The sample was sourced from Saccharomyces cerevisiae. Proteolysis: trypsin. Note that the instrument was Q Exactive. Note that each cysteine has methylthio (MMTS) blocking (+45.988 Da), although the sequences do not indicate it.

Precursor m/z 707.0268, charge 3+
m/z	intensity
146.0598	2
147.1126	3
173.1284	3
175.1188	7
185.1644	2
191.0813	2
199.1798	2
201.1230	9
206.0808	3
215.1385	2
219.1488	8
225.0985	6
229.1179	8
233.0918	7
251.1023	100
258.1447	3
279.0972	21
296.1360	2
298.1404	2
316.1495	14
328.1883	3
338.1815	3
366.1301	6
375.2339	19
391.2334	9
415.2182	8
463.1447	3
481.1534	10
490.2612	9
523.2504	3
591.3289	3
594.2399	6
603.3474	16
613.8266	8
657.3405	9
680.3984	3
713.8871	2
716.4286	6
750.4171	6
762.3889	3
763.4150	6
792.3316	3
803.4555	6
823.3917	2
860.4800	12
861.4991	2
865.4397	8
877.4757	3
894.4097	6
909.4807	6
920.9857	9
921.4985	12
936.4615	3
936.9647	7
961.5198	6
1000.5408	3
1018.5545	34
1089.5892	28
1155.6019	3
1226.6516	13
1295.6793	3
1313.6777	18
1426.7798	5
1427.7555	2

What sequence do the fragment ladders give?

Charge 3+ and m/z 707.0268 put the neutral mass of the precursor at 2118.059 Da.

Reading the y ions from the C-terminus, with water plus a proton (19.018) as the start:
y1 175.1188: +156.1010 = R
y3 375.2339: +200.1151 = a gap consistent with L/I + S, or T + V
y4 490.2612: +115.0273 = D
y5 603.3474: +113.0862 = L/I
y6 716.4286: +113.0812 = L/I
y7 803.4555: +87.0269 = S
y8 860.4800: +57.0245 = G
y9 961.5198: +101.0398 = T
y10 1018.5545: +57.0347 = G
y11 1089.5892: +71.0347 = A
y12 1226.6516: +137.0624 = H
y13 1313.6777: +87.0261 = S
y14 1426.7798: +113.1021 = L/I
Interval from the last y ion to the full peptide (MH+): 692.29 = an unassigned stretch

b series, read from the N-terminus, starting from a proton (1.007):
b2 279.0972: +278.0899 = a gap consistent with D + Y, or F + M, or M + M(+15.99)
b3 366.1301: +87.0329 = S
b4 481.1534: +115.0233 = D
b5 594.2399: +113.0865 = L/I

The complement of y 1426.7798 lies 99.05 from b 594.2399: V

That gives [gap 278.0899]SDLVLSHAGTGSLLD[gap 200.1151]R; these steps do not settle the rest. Mass does not tell L from I, so L stands for either.

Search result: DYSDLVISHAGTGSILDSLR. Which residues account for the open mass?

278.0899: DY, 278.090 by calculation
200.1151: SL, 200.116 by calculation
Total: 2118.059 Da calculated, 2118.059 Da from the precursor.

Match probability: 0.99
Interpreted peaks:
- 251.1023: a2
- 1018.5545: y10
- 1089.5892: y11
- 279.0972: b2
- 375.2339: y3
- 1313.6777: y13
- 603.3474: y5
- 316.1495: internal SDL
- 1226.6516: y12
- 860.4800: y8
- 481.1534: b4
- 657.3405: y13^2
- 201.1230: internal IS
- 490.2612: y4
- 920.9857: y18^2
- 415.2182: internal SDLV
- 229.1179: internal DL
- 613.8266: y12^2
- 175.1188: y1
- 961.5198: y9
- 716.4286: y6
- 225.0985: internal SH
- 763.4150: y15^2
- 594.2399: b5
- 366.1301: b3
- 803.4555: y7
- 1426.7798: y14
- 173.1284: internal IS-CO
- 1295.6793: y13-H2O
- 877.4757: y17^2
- 338.1815: internal ISH
- 1000.5408: y10-H2O
- 463.1447: b4-H2O
- 258.1447: internal GSI
- 328.1883: internal DLV
- 713.8871: y14^2
- 296.1360: internal SHA
- 298.1404: internal SDL-H2O